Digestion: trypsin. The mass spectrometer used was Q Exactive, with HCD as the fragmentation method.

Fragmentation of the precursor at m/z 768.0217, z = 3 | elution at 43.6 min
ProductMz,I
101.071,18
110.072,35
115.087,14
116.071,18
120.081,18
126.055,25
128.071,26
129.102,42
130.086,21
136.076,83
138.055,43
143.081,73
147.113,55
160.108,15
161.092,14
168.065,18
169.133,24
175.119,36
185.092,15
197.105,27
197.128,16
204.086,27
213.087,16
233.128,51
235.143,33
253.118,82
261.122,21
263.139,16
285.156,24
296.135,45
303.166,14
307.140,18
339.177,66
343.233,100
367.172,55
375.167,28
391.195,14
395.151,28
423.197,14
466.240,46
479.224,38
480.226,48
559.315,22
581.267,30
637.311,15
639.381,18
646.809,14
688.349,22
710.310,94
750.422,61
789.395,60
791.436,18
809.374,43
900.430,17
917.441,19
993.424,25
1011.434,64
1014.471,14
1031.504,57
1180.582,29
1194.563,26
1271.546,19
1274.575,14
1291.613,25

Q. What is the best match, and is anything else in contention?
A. {"ASHAVDEVSDPYNQTETDPVK": "near certain"}

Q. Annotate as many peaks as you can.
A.
mz,ion
101.071,imm(Q)
110.072,imm(H)
129.102,y1-H2O
130.086,y1-NH3
136.076,imm(Y)
147.113,y1
169.133,internal PV-CO
185.092,internal DP-CO
197.128,internal PV
213.087,internal DP
233.128,internal PY-CO
261.122,internal PY
296.135,b3
339.177,a4
343.233,y3
367.172,b4
375.167,internal PYN
423.197,internal HAVD
466.240,b5
581.267,b6
637.311,y11-H2O²⁺
688.349,y6
710.310,b7
789.395,y7
809.374,b8
900.430,y8-NH3
993.424,b10-H2O
1011.434,b10
1014.471,y9-NH3
1031.504,y9
1194.563,y10
1271.546,b12
1274.575,y11-NH3
1291.613,y11

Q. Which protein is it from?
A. LD21615p (Dmel\CG2875, Q9W4R1), residues 389 to 409.

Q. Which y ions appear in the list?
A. y1, y3, y6, y7, y9, y10 and y11.

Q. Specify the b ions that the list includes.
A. b3, b4, b5, b6, b7, b8, b10 and b12.

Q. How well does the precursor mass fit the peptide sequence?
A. The m/z should be 768.0205 in theory, so the error is +1.6 ppm.